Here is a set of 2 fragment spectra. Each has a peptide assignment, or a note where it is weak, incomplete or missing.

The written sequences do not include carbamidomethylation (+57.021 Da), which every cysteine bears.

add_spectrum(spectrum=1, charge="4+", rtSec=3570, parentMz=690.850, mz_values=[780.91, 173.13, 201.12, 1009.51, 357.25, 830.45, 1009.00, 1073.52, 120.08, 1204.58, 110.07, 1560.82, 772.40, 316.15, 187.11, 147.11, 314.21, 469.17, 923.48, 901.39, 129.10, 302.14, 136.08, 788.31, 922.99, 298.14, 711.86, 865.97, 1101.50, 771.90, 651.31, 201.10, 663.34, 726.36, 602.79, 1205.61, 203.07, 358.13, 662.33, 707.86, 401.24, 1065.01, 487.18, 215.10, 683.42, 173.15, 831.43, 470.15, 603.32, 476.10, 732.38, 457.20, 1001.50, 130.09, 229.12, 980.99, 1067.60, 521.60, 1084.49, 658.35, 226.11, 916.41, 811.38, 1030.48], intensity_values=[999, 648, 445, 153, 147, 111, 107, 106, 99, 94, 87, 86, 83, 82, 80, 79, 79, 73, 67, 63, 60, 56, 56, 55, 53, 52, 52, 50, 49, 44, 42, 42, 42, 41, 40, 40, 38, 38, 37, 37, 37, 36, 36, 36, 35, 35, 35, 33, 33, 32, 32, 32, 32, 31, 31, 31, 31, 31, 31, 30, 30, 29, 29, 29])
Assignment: SLLSNVEGDN(deam)AVPMQHNNRPTQPLK (low, 55%); SLLSN(deam)VEGDNAVPMQHNNRPTQPLK (low, 40%)
Localization is not certain.
From protein: Carbonic anhydrase 1 (CA1, P00915)
Fragment ions, assuming the first: 147.11 y1; 357.25 y3; 683.42 y6; 1067.60 y9; 732.38 y12++; 1560.82 y13; 780.91 y13++; 830.45 y14++; 865.97 y15++; 923.48 y16++; 980.99 y17++; 1009.51 y18++; 201.12 b2; 314.21 b3; 401.24 b4; 1030.48 b10; 1101.50 b11; 129.10 y1-H2O; 130.09 y1-NH3; 658.35 y11-NH3++; 771.90 y13-H2O++; 772.40 y13-NH3++; 1065.01 y19-H2O++; 726.36 b7-NH3; 1084.49 b11-NH3; 173.13 a2; 1073.52 a11; 229.12 internal VE; 110.07 imm. H

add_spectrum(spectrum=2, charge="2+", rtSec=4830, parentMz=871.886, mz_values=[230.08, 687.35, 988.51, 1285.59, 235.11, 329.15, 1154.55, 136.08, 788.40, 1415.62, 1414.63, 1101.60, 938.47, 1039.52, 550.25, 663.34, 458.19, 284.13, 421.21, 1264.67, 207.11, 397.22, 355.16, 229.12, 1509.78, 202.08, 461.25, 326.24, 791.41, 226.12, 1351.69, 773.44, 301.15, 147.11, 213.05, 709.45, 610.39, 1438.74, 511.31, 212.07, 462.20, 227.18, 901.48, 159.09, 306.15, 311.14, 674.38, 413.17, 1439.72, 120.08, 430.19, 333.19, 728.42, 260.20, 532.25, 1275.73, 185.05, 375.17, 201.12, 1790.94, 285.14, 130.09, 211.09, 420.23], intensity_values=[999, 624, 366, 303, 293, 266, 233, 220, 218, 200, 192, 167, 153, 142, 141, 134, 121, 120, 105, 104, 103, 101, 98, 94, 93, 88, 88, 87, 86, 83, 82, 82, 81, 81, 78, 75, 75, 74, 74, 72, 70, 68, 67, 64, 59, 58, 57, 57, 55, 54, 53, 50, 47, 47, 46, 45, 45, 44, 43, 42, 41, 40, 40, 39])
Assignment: unassigned

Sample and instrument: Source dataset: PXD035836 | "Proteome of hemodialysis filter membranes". Organism of origin: Homo sapiens. Recorded for this sample: material: hemodialysis membrane eluate; clinical group: end stage renal disease; treatment: hemodialysis; extract: chaotropic buffer elution; time: day 9; method: Orbitrap Exploris 480 with FAIMS. Proteolysis was carried out with trypsin. The spectra were recorded with HCD fragmentation.